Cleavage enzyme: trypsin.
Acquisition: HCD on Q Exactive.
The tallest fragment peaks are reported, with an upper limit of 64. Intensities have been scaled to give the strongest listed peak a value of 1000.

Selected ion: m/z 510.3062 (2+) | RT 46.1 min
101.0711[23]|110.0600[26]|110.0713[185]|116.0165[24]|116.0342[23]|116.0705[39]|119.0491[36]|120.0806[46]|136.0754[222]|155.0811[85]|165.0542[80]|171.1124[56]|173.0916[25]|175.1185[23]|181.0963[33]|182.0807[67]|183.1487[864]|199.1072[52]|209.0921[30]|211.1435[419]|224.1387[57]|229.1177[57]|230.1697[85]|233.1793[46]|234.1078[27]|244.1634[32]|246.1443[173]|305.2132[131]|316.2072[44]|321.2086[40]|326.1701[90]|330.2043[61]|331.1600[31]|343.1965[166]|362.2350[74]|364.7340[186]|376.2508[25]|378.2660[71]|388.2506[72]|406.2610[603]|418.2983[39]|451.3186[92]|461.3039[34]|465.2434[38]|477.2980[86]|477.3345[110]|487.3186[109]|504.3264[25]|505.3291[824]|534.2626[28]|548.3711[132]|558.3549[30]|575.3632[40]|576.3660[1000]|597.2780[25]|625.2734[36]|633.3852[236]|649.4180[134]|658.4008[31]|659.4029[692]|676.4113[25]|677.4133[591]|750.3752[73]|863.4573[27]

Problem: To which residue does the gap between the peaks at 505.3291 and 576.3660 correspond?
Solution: The interval measures 71.0369 and matches alanine (A), residue mass 71.0371.

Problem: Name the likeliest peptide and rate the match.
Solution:
1) (tmtpro)-TVATPLN, probability 0.95

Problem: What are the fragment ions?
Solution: y1-NH3+ at 116.0342, int AT-H2O at 155.0811, int VA at 171.1124, int AT at 173.0916, int TP-H2O at 181.0963, int PL-CO at 183.1487, int TP at 199.1072, int PL at 211.1435, y2-NH3+ at 229.1177, y2+ at 246.1443, intact tag at 305.2132, y3-NH3+ at 326.1701, y3+ at 343.1965, a1+ at 378.2660, b1+ at 406.2610, a2+ at 477.3345, b2-H2O+ at 487.3186, b2+ at 505.3291, a3+ at 548.3711, b3-H2O+ at 558.3549, b3+ at 576.3660, a4+ at 649.4180, b4-H2O+ at 659.4029, b4+ at 677.4133